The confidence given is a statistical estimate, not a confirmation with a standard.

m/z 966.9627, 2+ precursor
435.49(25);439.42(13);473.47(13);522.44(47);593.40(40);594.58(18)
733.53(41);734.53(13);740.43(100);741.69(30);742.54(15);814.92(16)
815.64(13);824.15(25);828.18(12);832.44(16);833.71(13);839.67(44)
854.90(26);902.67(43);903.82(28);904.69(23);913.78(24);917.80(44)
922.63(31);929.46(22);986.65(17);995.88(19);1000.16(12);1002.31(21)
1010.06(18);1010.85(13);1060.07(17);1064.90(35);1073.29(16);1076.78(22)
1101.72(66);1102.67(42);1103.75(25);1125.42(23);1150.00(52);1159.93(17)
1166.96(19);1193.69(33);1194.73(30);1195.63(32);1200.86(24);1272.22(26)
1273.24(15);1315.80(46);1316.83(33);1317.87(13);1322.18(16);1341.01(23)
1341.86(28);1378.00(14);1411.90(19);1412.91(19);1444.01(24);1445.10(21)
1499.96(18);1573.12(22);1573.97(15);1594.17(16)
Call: FGVE[Carbamidomethyl]QDVDM[Oxidation]VFASFIR (tentative); else [Carbamidomethyl]-FGVEQDVDM[Oxidation]VFASFIR (doubtful)
Localization is not certain.
Fragment annotation for the first candidate:
ion	m/z
y6	740.43
y9	1101.72
y4	522.44
y11	1315.80
y7	839.67
y9 M+1	1102.67
b6	733.53
y5	593.40
b10	1193.69
y11 M+1	1316.83
b10 M+1	1194.73
y3	435.49
y10	1200.86
b8-H2O	929.46
b12	1411.90
b12 M+1	1412.91
y5 M+1	594.58
y8	986.65
b7	832.44
b6 M+1	734.53
y13++ or b7-NH3	815.64

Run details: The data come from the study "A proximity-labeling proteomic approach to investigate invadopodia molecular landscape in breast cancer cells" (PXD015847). Sample from Homo sapiens. Recorded for this sample: strain: MDA-MB-231; material: cells; extract: avidin pulldown of biotinylated proteins. enzyme=trypsin. Measured on LTQ Orbitrap Velos. Fragment masses are of low resolution, good to about 0.5 m/z.